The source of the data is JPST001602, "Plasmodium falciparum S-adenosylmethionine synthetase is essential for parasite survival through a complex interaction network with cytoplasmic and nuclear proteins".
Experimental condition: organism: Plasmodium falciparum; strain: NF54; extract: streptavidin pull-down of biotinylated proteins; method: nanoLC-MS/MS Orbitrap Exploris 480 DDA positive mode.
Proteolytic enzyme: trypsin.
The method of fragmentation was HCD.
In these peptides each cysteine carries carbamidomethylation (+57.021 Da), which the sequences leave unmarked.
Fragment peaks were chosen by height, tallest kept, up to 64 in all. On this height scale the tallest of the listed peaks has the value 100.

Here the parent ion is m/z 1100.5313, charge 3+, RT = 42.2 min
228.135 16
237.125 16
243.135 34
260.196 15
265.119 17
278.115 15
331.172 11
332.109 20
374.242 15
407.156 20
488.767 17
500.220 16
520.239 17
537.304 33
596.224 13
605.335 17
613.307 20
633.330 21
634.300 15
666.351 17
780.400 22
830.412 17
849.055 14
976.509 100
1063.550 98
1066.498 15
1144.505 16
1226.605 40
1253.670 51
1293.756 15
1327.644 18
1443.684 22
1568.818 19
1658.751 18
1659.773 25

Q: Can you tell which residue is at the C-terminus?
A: Lysine (K).

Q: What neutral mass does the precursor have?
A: 3298.572 Da; that is (m/z − 1.00728) times 3.

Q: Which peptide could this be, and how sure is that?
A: LEYNLMNTSLISVYTDDTYSPVNEYNIK
Estimated confidence: 99%

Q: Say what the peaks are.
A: 976.509 -> y8; 1063.550 -> y9; 1226.605 -> y10; 243.135 -> b2; 537.304 -> y4; 780.400 -> y6; 633.330 -> b5; 332.109 -> TDD internal; 407.156 -> EYN internal; 1658.751 -> y14; 1327.644 -> y11; 605.335 -> a5; 666.351 -> y5; 488.767 -> y8^2; 265.119 -> YT internal; 520.239 -> b4; 237.125 -> YT-28 internal; 228.135 -> NL internal; 374.242 -> y3; 278.115 -> YN internal; 1066.498 -> b9; 260.196 -> y2

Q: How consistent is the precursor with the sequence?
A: The deviation from the calculated m/z of 1100.5270 is +3.9 ppm.

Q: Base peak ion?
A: Identity of m/z 976.509: y8 - the last 8 residues (PVNEYNIK), charge 1+.

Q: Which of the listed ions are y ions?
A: y2, y3, y4, y5, y6, y8, y9, y10, y11 and y14.

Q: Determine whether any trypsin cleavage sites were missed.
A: Zero missed sites.